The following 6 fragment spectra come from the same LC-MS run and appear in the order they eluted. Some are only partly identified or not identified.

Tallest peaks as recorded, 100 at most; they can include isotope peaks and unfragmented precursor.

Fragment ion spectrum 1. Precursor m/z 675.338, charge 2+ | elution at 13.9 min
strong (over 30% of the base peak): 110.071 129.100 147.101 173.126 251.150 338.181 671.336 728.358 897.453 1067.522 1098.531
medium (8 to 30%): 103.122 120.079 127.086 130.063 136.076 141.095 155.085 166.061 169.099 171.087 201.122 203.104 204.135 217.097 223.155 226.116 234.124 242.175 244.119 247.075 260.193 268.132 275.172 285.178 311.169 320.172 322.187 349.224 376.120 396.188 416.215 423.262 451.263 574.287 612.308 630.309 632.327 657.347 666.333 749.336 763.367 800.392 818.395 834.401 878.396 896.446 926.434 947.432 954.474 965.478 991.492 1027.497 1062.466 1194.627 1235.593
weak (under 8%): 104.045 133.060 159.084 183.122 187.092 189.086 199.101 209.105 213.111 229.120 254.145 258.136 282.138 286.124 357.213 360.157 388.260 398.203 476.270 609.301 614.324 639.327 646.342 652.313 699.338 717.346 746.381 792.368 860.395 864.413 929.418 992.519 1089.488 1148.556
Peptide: no peptide assigned

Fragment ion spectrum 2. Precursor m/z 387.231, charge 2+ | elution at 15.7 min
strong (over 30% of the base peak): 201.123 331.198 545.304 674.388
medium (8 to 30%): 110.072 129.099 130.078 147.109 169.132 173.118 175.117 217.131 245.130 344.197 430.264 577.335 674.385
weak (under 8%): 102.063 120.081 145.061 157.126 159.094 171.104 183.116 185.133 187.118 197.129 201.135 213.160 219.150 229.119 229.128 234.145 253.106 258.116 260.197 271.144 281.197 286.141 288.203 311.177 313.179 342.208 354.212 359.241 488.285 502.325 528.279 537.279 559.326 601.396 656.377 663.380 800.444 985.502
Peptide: VPFVPSK, 90%
Marked peaks:
- 120.081: immonium F
- 169.132: a2
- 197.129: b2
- 234.145: y2
- 245.130: int(PF)
- 331.198: y3
- 344.197: b3
- 430.264: y4
- 528.279: int(PFVPS)
- 559.326: y5-H2O
- 577.335: y5
- 656.377: y6-H2O
- 674.388: y6

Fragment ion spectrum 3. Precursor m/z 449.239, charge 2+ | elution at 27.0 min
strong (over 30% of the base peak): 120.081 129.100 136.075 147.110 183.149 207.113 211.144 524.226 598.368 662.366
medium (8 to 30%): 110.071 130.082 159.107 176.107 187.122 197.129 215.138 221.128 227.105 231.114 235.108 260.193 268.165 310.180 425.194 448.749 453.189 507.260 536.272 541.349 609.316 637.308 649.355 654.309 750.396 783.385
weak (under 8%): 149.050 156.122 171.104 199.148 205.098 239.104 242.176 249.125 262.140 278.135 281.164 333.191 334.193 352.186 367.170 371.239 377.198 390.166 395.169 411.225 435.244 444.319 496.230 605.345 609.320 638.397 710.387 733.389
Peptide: FTIPEYK, 80%
Marked peaks:
- 120.081: immonium F
- 136.075: immonium Y
- 147.110: y1
- 221.128: a2
- 231.114: b2-H2O
- 249.125: b2
- 310.180: y2
- 390.166: int(PEY)
- 536.272: y4
- 649.355: y5
- 733.389: y6-NH3
- 750.396: y6

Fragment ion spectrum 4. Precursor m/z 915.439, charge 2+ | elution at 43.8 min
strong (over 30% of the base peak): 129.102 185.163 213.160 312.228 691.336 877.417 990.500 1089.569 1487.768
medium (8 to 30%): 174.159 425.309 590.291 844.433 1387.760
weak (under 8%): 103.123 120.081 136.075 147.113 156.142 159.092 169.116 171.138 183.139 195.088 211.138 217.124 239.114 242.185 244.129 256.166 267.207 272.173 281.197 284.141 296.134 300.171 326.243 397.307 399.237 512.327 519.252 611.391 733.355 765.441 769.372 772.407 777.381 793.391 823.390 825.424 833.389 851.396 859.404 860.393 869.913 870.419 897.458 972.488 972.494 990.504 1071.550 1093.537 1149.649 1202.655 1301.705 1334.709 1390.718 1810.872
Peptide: not identified

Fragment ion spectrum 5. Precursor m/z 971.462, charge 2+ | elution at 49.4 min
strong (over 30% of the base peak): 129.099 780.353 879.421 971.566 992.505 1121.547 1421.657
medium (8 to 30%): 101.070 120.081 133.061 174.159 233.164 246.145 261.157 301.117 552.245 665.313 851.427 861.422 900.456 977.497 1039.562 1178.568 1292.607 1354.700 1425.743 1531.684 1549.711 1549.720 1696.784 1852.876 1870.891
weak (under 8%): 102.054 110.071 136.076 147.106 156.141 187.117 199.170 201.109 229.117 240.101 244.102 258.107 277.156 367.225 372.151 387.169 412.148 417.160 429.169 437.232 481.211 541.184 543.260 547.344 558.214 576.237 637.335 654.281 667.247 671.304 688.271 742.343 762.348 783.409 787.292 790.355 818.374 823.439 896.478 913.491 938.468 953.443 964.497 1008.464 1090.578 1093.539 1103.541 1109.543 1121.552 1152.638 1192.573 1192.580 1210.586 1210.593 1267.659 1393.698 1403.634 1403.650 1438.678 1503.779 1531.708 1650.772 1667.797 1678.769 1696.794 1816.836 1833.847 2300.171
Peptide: none found

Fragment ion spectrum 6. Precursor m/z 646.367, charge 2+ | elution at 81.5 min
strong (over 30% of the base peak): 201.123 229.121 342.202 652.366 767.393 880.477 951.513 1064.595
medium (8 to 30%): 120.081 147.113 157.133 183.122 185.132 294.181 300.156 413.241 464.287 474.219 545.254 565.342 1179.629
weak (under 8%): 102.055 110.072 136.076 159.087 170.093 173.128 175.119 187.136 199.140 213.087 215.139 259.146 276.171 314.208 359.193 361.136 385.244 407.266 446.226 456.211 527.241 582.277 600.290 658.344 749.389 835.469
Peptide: unknown
Part of the spectrum fits: IDIAIDSTGIFK/2 at m/z 646.86, with y1 147.113, y2 294.181, b3 342.202, y3 407.266, b4 413.241, y4 464.287, y6 652.366, y7 767.393, y8 880.477, y9 951.513, y10 1064.595, y11 1179.629

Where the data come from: Protease: trypsin.